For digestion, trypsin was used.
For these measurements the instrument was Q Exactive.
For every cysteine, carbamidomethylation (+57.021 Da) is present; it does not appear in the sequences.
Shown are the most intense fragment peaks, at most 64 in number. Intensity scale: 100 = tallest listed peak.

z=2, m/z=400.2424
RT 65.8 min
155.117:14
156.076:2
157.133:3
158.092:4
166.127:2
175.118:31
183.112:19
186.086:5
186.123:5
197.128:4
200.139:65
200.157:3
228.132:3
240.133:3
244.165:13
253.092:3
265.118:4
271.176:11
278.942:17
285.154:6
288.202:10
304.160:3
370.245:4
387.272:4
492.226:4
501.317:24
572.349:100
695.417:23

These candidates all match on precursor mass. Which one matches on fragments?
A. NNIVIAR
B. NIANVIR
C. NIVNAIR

B. The b and y ion matches total 1 for A, 6 for B and 4 for C.

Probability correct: 99%
Peak identities: 175.118 = y1 +R, 288.202 = y2 +I, 387.272 = y3 +V, 501.317 = y4 +N, 572.349 = y5 +A, 228.132 = b2 +NI, 158.092 = y1-NH3, 370.245 = y3-NH3, 200.139 = a2, 271.176 = a3, 186.086 = internal AN, 285.154 = internal ANV